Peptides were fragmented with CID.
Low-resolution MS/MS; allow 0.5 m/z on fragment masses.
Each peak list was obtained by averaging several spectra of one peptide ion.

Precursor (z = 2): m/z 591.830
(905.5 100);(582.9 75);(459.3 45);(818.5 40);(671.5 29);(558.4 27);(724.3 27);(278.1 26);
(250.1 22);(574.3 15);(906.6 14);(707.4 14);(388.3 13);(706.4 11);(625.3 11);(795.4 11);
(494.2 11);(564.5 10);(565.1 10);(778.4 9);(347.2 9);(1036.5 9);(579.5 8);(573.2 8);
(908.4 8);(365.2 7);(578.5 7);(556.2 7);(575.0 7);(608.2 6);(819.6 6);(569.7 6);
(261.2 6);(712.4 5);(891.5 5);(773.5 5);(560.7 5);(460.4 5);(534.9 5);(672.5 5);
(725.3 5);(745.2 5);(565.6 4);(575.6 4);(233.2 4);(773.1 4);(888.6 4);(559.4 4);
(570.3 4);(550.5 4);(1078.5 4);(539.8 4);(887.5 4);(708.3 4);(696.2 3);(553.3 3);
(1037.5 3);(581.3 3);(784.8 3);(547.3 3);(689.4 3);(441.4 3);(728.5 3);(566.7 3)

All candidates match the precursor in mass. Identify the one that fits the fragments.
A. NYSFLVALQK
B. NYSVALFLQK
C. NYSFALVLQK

A. Series b and y, matched ions: 14 for A, 9 for B and 12 for C.

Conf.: confident
Identified fragments:
250.1 a_2
261.2 b_2-17
278.1 b_2
347.2 b_3-18
365.2 b_3
388.3 y_3
459.3 y_4
460.4 y_4 iso1
494.2 b_4-18
534.9 y_9(2+)
558.4 y_5
559.4 y_5 iso1
582.9 precursor-18(2+)
608.2 b_5-17
625.3 b_5
671.5 y_6
672.5 y_6 iso1
706.4 b_6-18
707.4 b_6-17
708.3 b_6-17 iso1
724.3 b_6
725.3 b_6 iso1
778.4 b_7-17
795.4 b_7
818.5 y_7
819.6 y_7 iso1
887.5 y_8-18
888.6 y_8-17
891.5 b_8-17
905.5 y_8
906.6 y_8 iso1
908.4 b_8
1036.5 b_9
1037.5 b_9 iso1